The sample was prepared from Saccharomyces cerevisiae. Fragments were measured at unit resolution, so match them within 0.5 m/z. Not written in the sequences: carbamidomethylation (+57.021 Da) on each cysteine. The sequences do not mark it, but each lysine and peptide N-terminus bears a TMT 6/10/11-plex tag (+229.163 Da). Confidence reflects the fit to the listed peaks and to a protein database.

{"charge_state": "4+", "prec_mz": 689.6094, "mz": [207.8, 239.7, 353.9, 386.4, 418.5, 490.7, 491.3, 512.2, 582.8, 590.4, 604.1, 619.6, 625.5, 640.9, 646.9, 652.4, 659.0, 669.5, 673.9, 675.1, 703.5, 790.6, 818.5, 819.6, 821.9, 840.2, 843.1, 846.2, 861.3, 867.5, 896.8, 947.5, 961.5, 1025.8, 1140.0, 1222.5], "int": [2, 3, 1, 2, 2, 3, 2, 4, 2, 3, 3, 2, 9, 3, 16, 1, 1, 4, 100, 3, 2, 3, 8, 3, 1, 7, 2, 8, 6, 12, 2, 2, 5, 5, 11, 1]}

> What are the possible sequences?
NFVIDECDKVLEELDM(+15.99)RR
Assignment confidence: confident
Also possible: none

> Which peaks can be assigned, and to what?
| m/z | ion |
|---|---|
| 239.7 | y3++ +M(+15.99)RR |
| 418.5 | y6++ +ELD |
| 512.2 | y10+++ |
| 604.1 | y12+++ +CD |
| 646.9 | y13+++ +E |
| 491.3 | b2+ +NF |
| 590.4 | b3+ +V |
| 703.5 | b4+ +I |
| 818.5 | b5+ +D |
| 840.2 | b10++ |
| 1025.8 | b13++ +LEE |
| 1140.0 | b15++ +LD |
| 861.3 | b17+++ +M(+15.99)R |
| 819.6 | b5+ isotope |

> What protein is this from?
ATP-dependent RNA helicase SUB2 (SUB2, Q07478), residues 211 to 228.

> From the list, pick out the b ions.
b2, b3, b4, b5, b10, b13, b15 and b17.